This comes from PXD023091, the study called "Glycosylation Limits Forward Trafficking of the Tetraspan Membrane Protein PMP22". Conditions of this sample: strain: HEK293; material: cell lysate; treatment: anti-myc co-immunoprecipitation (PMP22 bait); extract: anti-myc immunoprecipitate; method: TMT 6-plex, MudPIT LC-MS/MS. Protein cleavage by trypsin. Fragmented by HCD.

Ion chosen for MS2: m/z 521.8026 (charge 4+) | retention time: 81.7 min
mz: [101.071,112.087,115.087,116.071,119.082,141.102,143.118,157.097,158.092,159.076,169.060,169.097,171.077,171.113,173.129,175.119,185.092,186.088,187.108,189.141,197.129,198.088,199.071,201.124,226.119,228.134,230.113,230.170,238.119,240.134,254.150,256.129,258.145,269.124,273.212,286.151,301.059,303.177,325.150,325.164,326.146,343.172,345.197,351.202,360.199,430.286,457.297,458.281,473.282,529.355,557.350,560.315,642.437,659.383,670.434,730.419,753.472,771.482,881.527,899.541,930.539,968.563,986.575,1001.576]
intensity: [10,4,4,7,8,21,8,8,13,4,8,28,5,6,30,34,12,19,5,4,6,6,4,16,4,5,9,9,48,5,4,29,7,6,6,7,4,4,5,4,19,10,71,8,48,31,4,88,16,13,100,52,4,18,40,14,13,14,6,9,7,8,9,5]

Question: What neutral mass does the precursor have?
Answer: It comes to 2083.181 Da, via (m/z − 1.00728) × 4.

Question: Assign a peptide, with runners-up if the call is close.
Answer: [+229.1629]-DIVLTQSPASLAVSLGQR
Confidence: 0.99
Not ruled out: nothing close

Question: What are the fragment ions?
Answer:
101.071  immonium Q
112.087  immonium R-NH3
141.102  internal PA-CO
143.118  internal AV-CO
157.097  internal SP-CO
158.092  y1-NH3
159.076  internal AS
169.097  internal PA
171.113  internal AV
173.129  internal SL-CO
175.119  y1
185.092  internal SP
186.088  internal GQ
187.108  internal VS
201.124  internal SL
230.113  internal TQ
230.170  tag ion
238.119  internal SPA-H2O
240.134  internal AVS-H2O
256.129  internal SPA
258.145  internal AVS
286.151  y2-NH3
303.177  y2
343.172  y3-NH3
345.197  b1
360.199  y3
430.286  a2
458.281  b2
473.282  y4
529.355  a3
557.350  b3
560.315  y5
642.437  a4
659.383  y6
670.434  b4
730.419  y7
753.472  b5-H2O
771.482  b5
881.527  b6-H2O
899.541  b6
930.539  y9
968.563  b7-H2O
986.575  b7
1001.576  y10